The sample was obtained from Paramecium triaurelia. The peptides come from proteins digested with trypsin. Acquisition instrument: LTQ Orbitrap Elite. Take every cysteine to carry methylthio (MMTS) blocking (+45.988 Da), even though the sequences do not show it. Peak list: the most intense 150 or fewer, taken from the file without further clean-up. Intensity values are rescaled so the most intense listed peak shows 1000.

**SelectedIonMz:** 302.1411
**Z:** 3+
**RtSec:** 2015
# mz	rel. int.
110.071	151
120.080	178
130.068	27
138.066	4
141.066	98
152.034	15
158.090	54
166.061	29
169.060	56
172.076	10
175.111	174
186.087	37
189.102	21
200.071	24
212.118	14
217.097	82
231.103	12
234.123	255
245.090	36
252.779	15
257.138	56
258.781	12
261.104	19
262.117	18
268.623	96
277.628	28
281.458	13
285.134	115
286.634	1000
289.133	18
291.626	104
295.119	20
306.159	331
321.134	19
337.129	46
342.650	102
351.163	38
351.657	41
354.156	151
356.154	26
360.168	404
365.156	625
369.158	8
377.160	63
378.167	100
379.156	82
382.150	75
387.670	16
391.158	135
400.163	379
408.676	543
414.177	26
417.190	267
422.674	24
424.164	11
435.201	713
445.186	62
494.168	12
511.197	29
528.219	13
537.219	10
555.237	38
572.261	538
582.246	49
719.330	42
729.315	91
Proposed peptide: ANFHEMR [99%]
Modified residues: none
Molecular formula: C38H57N13O11S
Calculated mass: 903.4021 Da
Precursor error: -0.7 ppm
Cleavages seen: 5 of 6
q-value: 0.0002
Observed mass: 903.401 Da
Order not shown by the fragments: M6-R7
Marked peaks:
ion	m/z
H immonium	110.071
F immonium	120.080
a2	158.090
b2-NH3	169.060
b2	186.087
internal NF-CO	234.123
internal FH-CO	257.138
internal NF	262.117
y4-H2O++	277.628
internal FH	285.134
y4++	286.634
y2-NH3	289.133
y2	306.159
y5-H2O++	351.163
y5-NH3++	351.657
y5++	360.168
y6-NH3++	408.676
internal FHE	414.177
y6++	417.190
y3	435.201
internal NFHE	528.219
y4-NH3	555.237
y4	572.261
y5	719.330